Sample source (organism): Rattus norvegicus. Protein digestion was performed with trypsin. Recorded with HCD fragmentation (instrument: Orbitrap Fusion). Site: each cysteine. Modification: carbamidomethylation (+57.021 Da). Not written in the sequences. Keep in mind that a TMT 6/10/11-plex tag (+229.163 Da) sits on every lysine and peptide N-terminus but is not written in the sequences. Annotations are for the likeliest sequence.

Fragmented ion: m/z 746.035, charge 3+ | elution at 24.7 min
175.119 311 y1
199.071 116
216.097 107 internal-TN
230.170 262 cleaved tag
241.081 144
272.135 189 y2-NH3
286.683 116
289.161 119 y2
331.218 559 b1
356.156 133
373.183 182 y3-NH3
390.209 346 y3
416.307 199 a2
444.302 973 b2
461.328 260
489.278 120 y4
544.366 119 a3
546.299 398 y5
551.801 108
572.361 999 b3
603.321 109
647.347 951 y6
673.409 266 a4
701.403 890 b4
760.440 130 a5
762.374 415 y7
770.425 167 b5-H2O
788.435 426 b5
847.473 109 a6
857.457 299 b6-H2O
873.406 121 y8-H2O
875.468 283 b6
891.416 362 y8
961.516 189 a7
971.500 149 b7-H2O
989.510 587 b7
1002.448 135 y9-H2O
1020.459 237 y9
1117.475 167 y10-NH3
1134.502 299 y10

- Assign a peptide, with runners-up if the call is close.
  1. TIQESSNLNEEDTGVTNR (99%)

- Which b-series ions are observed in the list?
  b1, b2, b3, b4, b5, b6 and b7.

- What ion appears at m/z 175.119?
  The m/z 175.119 peak is y1, meaning the last residue (R), charge 1+.

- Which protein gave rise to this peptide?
  Rho GTPase-activating protein 21 (Arhgap21, A0A8I6GDA1), residues 1065 to 1082 (shared; other genes: 1).